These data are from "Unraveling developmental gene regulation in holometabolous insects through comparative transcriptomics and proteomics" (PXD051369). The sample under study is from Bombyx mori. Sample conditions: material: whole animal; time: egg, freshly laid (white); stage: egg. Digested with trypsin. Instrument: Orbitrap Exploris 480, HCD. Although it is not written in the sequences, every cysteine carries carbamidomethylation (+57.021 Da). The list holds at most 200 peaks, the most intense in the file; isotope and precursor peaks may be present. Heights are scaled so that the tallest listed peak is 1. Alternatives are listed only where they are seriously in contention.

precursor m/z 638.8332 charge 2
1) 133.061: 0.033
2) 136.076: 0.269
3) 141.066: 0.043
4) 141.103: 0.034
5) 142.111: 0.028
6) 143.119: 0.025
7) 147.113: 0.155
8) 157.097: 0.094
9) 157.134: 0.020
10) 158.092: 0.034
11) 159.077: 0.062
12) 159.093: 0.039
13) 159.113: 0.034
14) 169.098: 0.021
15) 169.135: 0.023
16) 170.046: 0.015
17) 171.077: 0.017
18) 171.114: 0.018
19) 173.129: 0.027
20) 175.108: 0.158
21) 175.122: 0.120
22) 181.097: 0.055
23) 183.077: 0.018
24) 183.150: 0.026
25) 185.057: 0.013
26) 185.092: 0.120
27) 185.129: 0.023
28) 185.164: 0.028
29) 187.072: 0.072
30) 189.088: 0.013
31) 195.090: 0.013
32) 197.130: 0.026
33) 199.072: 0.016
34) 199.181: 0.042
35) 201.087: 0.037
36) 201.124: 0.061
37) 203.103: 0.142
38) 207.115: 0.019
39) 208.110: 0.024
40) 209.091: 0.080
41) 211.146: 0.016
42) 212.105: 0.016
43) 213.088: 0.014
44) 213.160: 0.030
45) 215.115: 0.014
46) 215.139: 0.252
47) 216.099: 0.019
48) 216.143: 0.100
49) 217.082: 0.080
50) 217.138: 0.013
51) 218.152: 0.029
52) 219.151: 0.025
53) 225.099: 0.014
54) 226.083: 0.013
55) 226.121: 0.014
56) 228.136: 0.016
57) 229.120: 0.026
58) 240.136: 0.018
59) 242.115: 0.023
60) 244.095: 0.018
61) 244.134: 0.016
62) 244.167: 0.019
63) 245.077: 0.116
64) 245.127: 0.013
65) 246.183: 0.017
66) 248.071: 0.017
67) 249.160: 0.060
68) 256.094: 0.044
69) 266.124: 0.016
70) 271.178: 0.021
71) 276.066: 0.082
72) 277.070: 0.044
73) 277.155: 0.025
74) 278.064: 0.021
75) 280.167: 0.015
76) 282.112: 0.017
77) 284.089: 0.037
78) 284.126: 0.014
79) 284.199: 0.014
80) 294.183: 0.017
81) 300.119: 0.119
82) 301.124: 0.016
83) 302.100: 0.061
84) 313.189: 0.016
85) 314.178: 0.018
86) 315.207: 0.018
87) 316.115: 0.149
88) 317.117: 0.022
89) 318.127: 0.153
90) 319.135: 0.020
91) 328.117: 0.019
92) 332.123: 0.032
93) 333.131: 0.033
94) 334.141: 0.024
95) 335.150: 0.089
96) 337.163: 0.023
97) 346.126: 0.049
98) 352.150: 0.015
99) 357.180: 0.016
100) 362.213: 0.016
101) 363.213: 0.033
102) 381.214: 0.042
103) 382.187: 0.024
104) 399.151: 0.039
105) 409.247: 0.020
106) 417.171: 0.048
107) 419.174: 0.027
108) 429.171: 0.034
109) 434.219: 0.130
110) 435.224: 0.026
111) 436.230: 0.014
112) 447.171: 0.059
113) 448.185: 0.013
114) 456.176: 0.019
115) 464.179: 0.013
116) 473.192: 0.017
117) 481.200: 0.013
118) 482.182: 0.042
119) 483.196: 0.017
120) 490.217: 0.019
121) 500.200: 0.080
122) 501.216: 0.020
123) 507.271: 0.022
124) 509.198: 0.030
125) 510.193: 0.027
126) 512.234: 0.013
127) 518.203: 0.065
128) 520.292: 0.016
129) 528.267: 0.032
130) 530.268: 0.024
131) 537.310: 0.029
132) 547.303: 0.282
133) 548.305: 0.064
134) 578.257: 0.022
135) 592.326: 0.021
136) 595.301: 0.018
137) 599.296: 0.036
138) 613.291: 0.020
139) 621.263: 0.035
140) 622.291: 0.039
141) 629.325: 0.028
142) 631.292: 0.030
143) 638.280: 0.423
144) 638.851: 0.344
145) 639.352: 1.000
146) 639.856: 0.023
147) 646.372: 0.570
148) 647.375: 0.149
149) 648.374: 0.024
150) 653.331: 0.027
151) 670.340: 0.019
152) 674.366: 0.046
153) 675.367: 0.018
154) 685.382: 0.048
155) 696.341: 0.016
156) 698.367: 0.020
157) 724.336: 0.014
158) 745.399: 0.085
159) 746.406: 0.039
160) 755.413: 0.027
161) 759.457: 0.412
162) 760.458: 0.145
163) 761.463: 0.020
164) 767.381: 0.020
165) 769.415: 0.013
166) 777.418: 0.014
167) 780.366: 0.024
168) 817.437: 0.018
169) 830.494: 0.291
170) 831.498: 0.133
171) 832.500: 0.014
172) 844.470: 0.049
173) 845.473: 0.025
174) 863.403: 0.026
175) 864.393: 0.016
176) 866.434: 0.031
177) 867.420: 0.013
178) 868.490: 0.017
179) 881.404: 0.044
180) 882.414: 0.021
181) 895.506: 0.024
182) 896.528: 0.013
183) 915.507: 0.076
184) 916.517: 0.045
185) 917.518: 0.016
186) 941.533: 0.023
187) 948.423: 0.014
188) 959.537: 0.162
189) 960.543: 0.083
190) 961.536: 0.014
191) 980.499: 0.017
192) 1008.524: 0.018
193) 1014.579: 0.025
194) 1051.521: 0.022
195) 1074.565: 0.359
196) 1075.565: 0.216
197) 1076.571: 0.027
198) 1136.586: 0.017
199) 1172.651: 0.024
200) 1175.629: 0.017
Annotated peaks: 157.13 = internal-AI-CO | 158.09 = y1-NH3+ | 175.11 = a2+ | 175.12 = y1+ | 183.08 = internal-EA-H2O | 185.09 = b2-H2O+ | 185.13 = internal-AI | 185.16 = internal-IV-CO | 189.09 = internal-TD-CO | 199.07 = internal-TD-H2O | 201.09 = internal-EA | 203.10 = b2+ | 213.16 = internal-IV | 217.08 = internal-TD | 245.08 = internal-DE | 284.20 = internal-AIV | 300.12 = b3-H2O+ | 301.12 = b3-H2O+ isotope | 316.12 = internal-DEA | 317.12 = internal-DEA isotope | 318.13 = b3+ | 328.12 = internal-TDE-H2O | 335.15 = y2+ | 346.13 = internal-TDE | 434.22 = y3+ | 435.22 = y3+ isotope | 436.23 = y3+ 2nd isotope | 447.17 = b4+ | 500.20 = b5-H2O+ | 547.30 = y4+ | 548.31 = y4+ isotope | 631.29 = b6+ | 646.37 = y5+ | 647.38 = y5+ isotope | 648.37 = y5+ 2nd isotope | 759.46 = y6+ | 760.46 = y6+ isotope | 761.46 = y6+ 2nd isotope | 830.49 = y7+ | 831.50 = y7+ isotope | 832.50 = y7+ 2nd isotope | 941.53 = y8-H2O+ | 959.54 = y8+ | 960.54 = y8+ isotope | 1074.57 = y9+ | 1075.57 = y9+ isotope | 1076.57 = y9+ 2nd isotope
Candidate sequences:
- TTDEAIVLVCR - 99%
PTMs: only the fixed ones; Precursor error: +2.0 ppm; Explained intensity: 43%; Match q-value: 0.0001; Precursor neutral mass: 1275.652 Da